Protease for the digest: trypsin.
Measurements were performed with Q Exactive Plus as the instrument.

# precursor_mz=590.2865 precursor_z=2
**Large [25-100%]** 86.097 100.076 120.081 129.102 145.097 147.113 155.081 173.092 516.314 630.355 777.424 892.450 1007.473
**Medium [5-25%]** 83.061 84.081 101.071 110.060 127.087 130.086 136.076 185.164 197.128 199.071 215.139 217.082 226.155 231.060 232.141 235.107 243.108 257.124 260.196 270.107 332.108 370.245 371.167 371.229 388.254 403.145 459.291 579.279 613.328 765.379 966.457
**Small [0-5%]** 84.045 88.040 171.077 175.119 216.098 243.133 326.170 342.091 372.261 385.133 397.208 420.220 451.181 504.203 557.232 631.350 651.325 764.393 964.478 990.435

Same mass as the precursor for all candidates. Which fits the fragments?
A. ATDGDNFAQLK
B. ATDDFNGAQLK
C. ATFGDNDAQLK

ATDDFNGAQLK, candidate B.

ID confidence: very high, 99%
Fragment matches:
145.097 a2
173.092 b2
630.355 y6
1007.473 y9
516.314 y5
777.424 y7
86.097 immonium L/I
120.081 immonium F
892.450 y8
147.113 y1
155.081 b2-H2O
129.102 y1-H2O
270.107 b3-H2O
130.086 y1-NH3
332.108 TDD internal
84.081 immonium K-NH3
260.196 y2
371.229 y3-NH3
217.082 TD internal
388.254 y3
370.245 y3-H2O
101.071 immonium Q
257.124 GAQ internal
371.167 NGAQ internal
403.145 b4
613.328 y6-NH3
243.108 NGA internal
231.060 DD internal
199.071 TD-H2O internal
459.291 y4
84.045 immonium Q-NH3
88.040 immonium D
385.133 b4-H2O